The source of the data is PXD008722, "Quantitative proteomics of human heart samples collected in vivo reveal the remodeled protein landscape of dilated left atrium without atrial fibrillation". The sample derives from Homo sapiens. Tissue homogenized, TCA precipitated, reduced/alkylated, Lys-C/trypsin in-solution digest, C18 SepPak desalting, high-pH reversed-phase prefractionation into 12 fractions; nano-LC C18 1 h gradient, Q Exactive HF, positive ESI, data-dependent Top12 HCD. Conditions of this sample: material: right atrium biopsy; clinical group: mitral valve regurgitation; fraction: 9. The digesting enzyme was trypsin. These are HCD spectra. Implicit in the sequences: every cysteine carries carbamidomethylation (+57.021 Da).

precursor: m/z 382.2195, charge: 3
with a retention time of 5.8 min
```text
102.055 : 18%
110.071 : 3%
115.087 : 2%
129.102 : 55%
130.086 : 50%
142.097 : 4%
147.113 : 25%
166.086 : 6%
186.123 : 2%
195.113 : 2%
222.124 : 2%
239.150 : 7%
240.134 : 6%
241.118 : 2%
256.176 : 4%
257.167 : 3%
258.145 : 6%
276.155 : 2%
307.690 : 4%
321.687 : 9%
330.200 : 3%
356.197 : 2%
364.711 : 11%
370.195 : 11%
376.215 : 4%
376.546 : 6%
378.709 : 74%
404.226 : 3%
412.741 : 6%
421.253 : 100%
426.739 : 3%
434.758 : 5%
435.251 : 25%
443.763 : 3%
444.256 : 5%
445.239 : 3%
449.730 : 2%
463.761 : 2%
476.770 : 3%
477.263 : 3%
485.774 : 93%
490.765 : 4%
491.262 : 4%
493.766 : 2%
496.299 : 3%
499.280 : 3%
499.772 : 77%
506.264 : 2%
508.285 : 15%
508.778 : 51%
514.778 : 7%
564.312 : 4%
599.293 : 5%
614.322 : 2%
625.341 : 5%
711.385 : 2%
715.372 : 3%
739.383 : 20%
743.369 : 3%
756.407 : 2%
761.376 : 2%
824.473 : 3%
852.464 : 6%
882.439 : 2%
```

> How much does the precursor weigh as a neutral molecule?
With 1.00728 as the proton mass, (m/z − 1.00728) × 3 = 1143.637 Da.

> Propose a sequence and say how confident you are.
VRTRENLEK - confident, 99%

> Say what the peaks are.
y1 at 147.113; y2 at 276.155; y7(2+) at 445.239; b2 at 256.176; b4(2+) at 257.167; b5(2+) at 321.687; b6 at 756.407; b6(2+) at 378.709; b7(2+) at 435.251; b8(2+) at 499.772; y1-H2O at 129.102; y1-NH3 at 130.086; y2-H2O at 258.145; y8-NH3(2+) at 514.778; b2-NH3 at 239.150; b4-NH3 at 496.299; b5-NH3 at 625.341; b6-NH3 at 739.383; b6-NH3(2+) at 370.195; b7-NH3 at 852.464; b7-NH3(2+) at 426.739; b8-H2O(2+) at 490.765; b8-NH3(2+) at 491.262; precursor-H2O(3+) at 376.215; precursor-NH3(3+) at 376.546; E immonium at 102.055

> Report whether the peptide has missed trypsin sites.
2 (after R2 and R4).

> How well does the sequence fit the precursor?
We calculate m/z 382.2193, so the error is +0.6 ppm.

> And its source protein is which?
Caveolae-associated protein 1 (CAVIN1, Q6NZI2), residues 246 to 254.